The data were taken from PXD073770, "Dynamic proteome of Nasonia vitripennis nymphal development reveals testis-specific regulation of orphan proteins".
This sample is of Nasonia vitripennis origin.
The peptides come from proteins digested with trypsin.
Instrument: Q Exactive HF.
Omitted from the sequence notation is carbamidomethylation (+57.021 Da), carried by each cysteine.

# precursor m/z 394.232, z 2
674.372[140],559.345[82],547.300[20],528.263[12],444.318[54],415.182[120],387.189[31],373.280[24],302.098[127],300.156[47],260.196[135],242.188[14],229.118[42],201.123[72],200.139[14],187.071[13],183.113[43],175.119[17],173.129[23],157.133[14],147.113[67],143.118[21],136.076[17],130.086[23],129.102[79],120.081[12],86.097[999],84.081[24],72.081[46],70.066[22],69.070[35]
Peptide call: IDDAIIK (99%)
Chemical formula: C35H62N8O12
Monoisotopic mass: 786.4487 Da
Matched intensity: 88%
Cleavages seen: 6 of 6
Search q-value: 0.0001
Protein match: Uncharacterized protein (A0A7M7Q3P4)
Order not fixed by the main ion series: none
Matched peaks: 147.113: y1, 260.196: y2, 373.280: y3, 444.318: y4, 559.345: y5, 674.372: y6, 229.118: b2, 415.182: b4, 528.263: b5, 129.102: y1-H2O, 130.086: y1-NH3, 242.188: y2-H2O, 201.123: a2, 387.189: a4, 187.071: int(DA), 300.156: int(DAI), 302.098: int(DDA), 84.081: imm K-NH3, 86.097: imm L/I